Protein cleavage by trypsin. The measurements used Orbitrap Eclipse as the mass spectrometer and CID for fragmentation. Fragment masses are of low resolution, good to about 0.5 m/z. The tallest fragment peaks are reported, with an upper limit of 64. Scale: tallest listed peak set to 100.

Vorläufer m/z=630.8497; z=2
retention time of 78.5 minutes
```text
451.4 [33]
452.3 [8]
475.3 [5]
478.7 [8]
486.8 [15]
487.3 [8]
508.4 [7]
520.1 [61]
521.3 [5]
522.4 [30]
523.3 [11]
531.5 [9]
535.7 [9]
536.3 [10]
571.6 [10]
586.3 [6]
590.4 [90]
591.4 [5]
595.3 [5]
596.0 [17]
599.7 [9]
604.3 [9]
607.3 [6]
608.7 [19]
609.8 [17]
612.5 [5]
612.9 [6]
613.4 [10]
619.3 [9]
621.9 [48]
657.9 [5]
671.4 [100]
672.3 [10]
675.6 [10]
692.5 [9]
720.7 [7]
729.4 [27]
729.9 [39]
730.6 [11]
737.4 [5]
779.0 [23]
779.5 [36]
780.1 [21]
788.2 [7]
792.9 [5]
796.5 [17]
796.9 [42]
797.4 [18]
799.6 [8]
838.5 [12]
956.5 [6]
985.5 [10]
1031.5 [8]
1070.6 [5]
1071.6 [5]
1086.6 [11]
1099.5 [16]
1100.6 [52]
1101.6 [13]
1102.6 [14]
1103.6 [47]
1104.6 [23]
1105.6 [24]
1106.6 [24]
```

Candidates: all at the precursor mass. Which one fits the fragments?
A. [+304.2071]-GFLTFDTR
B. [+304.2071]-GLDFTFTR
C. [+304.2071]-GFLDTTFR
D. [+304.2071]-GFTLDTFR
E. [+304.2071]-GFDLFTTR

Answer: B

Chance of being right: 0.98
Fragment matches:
475.3 → b2
590.4 → b3
591.4 → b3+i
621.9 → precursor-H2O(2+)
671.4 → y5
672.3 → y5+i
737.4 → b4
838.5 → b5
985.5 → b6
1086.6 → b7